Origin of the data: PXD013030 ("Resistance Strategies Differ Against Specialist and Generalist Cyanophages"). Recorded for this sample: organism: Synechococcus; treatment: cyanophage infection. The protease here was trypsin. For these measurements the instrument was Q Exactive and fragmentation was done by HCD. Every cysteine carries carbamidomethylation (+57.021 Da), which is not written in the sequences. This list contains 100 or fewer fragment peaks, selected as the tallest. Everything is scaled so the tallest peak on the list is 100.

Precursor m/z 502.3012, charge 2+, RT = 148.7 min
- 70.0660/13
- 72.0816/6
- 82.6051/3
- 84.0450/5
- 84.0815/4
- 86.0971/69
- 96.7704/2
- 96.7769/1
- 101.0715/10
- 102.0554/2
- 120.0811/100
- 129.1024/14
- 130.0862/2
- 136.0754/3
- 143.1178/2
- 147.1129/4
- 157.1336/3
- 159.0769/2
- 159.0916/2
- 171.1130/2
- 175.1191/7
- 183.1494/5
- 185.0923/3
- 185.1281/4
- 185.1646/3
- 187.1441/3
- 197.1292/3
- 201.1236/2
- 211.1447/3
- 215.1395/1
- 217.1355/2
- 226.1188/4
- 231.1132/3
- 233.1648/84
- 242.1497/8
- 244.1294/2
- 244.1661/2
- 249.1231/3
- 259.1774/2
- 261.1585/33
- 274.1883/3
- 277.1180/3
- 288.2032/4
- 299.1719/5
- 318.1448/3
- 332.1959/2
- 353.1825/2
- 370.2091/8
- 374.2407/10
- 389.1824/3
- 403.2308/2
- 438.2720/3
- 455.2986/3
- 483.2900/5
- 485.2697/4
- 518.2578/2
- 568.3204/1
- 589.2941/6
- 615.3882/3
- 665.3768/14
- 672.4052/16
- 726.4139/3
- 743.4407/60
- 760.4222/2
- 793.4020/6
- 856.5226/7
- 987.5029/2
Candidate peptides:
1. FLAGLQLNK, probability 0.99
Mods: none
Elemental formula: C47H78N12O12
Intensity explained: 77%
Bonds covered: 7 of 8
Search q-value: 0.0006
Observed mass: 1002.588 Da
Residues the ladder does not order: L5-Q6
Fragment assignments: 84.05: imm. Q-17, 84.08: imm. K-17, 86.10: imm. L/I, 101.07: imm. Q, 120.08: imm. F, 129.10: y1-18, 130.09: y1-17, 143.12: int(GL-28), 147.11: y1, 157.13: int(LA-28), 171.11: int(GL), 185.13: int(LA), 233.16: a2, 242.15: int(LQ), 244.13: y2-17, 261.16: b2, 299.17: int(GLQ), 332.20: b3, 370.21: int(AGLQ), 374.24: y3, 485.27: y4-17, 615.39: y5, 672.41: y6, 726.41: b7-17, 743.44: b7, 856.52: y8